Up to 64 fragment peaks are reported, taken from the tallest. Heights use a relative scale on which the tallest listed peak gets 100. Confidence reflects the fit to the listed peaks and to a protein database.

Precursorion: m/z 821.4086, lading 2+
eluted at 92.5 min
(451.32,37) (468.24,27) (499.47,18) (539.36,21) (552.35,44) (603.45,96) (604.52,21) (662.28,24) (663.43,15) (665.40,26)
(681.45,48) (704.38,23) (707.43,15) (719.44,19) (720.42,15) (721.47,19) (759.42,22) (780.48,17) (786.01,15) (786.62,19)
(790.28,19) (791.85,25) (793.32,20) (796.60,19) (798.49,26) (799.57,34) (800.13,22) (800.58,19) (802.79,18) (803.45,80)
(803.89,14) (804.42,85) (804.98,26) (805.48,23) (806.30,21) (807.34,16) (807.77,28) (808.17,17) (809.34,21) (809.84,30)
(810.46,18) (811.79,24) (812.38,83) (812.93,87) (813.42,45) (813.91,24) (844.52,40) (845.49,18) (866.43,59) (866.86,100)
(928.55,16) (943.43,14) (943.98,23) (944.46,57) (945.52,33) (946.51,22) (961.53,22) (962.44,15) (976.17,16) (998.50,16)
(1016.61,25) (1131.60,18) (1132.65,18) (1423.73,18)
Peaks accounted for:
451.32  y(1)
552.35  y(2)
681.45  y(3)
844.52  y(4)
945.52  y(5)
1016.61  y(6)
1131.60  y(7)
704.38  y(9)++
798.49  b(7)
961.53  b(8)
928.55  y(5)-NH3
780.48  b(7)-H2O
943.43  b(8)-H2O
812.38  precursor-H2O++
845.49  y(4) isotope
946.51  y(5) isotope
962.44  b(8) isotope
ID: YALYDATYETK[+304.2054]
Chance of being right: 90%
Not ruled out: none in contention
Mods: an iTRAQ 8-plex tag on K11; Molecular formula: C69[13C]7H112N15[15N]O24; Theoretical neutral mass: 1640.8241 Da; Precursor mass error: -13.0 ppm; Intensity explained: 26%; Bonds covered: 8 of 10; Observed mass: 1640.803 Da

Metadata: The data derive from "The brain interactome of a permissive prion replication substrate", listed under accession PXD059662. Material from Mus musculus was analysed. The study asks whether bank vole prion protein (BVPrP), a near-universal prion acceptor, has a different protein interaction network than mouse PrP in brain. Brains of knock-in mice expressing BVPrP, wild-type mice and PrP knockout controls were crosslinked in vivo by formaldehyde perfusion, PrP complexes were immunoprecipitated, and interactomes were compared by iTRAQ-labelled mass spectrometry. The sample: material: brain; treatment: in vivo formaldehyde crosslinking (transcardiac perfusion); extract: anti-PrP immunoprecipitation eluate (HuM-D18 Fab), tryptic peptides. Digestion: trypsin. Setup: Orbitrap Fusion, CID. Fragment tolerance: 0.5 m/z.